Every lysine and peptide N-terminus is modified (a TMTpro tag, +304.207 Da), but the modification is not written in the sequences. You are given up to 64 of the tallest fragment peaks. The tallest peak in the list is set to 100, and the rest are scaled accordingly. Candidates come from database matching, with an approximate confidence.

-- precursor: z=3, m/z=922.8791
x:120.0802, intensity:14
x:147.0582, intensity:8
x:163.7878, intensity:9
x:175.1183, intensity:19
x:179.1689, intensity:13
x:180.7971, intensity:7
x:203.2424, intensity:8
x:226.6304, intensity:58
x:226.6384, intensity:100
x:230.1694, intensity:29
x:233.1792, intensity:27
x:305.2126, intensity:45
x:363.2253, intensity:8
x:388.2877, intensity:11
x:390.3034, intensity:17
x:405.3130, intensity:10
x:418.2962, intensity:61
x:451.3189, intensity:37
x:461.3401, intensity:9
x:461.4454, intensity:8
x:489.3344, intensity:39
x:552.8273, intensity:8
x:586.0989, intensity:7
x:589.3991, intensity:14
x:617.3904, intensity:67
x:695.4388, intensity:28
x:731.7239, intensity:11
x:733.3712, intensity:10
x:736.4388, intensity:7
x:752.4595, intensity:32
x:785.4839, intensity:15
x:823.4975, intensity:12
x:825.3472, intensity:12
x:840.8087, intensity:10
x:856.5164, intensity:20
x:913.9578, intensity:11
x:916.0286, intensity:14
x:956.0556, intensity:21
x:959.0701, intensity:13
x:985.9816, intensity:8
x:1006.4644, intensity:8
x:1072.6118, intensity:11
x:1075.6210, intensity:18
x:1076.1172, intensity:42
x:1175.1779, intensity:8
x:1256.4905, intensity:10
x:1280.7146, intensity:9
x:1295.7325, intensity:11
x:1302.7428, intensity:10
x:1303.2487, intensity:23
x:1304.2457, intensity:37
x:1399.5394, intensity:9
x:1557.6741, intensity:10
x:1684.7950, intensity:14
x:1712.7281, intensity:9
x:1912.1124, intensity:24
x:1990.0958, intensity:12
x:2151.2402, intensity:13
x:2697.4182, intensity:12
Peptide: IAQPAAPPARPASALNLAGPFK, probability 90%
Mods: only the fixed ones; Order taken from the database: P4-A5, P7-N16, P20-F21
Ion assignments:
120.0802: immonium F
305.2126: whole tag
390.3034: a1
418.2962: b1
451.3189: y1
461.3401: a2
489.3344: b2
589.3991: a3
617.3904: b3
695.4388: y3
736.4388: y12-H2O 2+
752.4595: y4
785.4839: b5
823.4975: y5
856.5164: b6
916.0286: b16 2+
956.0556: y16 2+
1075.6210: y19 2+
1076.1172: b20-H2O 2+
1175.1779: y21 2+
2151.2402: b20-H2O

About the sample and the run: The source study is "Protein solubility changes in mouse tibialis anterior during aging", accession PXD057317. The sample derives from Mus musculus. Experimental condition: material: tibialis anterior muscle; fraction: 30. Proteolysis: trypsin. Instrument = Orbitrap Exploris 480; fragmentation = HCD.